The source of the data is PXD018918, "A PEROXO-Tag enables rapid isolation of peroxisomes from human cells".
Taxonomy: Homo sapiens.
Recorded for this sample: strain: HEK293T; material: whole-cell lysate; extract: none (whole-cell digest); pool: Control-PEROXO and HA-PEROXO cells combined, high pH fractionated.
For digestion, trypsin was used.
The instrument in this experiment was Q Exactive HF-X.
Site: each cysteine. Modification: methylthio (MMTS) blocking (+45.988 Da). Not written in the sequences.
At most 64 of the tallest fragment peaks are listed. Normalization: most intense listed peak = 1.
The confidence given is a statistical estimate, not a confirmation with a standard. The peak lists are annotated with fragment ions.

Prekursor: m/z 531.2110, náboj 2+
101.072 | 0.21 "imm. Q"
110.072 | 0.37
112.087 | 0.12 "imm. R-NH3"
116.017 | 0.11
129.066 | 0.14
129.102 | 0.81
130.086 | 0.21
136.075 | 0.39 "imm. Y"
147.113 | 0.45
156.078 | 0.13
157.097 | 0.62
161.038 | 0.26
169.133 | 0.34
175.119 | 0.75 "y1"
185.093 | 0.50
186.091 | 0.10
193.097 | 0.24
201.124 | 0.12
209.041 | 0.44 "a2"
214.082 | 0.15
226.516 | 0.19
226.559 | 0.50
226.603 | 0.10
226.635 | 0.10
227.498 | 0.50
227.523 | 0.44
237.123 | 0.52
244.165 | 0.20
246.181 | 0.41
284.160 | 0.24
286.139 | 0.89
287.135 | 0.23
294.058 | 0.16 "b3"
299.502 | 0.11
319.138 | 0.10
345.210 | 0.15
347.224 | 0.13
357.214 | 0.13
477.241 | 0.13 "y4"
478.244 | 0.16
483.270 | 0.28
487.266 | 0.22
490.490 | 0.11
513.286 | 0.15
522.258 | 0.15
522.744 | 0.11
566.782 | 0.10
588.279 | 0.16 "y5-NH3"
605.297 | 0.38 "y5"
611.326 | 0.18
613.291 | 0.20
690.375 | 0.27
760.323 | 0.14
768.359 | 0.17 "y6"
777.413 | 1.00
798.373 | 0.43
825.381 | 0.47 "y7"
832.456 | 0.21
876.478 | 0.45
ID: SCGYQNSTR
Confidence: 0.99
Modified residues: only the fixed ones; Formula: C40H64N14O16S2; Precursor error: +0.8 ppm; Backbone bonds with an ion: 5 of 8; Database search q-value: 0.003